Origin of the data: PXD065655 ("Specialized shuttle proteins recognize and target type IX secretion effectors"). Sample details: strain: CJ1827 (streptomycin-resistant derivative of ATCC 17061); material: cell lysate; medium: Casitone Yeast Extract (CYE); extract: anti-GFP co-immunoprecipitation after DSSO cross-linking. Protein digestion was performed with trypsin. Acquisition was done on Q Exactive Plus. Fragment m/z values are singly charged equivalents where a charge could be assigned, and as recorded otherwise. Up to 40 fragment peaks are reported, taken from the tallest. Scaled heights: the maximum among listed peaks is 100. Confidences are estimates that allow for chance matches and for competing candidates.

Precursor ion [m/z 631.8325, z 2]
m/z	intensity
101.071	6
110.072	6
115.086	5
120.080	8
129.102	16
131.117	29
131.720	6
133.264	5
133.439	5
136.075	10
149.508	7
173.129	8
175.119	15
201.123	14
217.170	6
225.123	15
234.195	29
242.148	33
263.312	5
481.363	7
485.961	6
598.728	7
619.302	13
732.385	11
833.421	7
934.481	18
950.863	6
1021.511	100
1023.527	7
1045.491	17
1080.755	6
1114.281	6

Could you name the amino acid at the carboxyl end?
R = arginine.

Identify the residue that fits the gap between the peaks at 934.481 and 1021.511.
Taking the difference yields 87.030, in agreement with serine (S), residue mass 87.032.

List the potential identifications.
{"LQSTTITDEVR": "99%"}

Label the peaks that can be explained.
101.071	imm. Q
175.119	y1
225.123	b2-NH3
242.148	b2
619.302	y5
732.385	y6
934.481	y8
1021.511	y9

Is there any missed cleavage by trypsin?
No, none.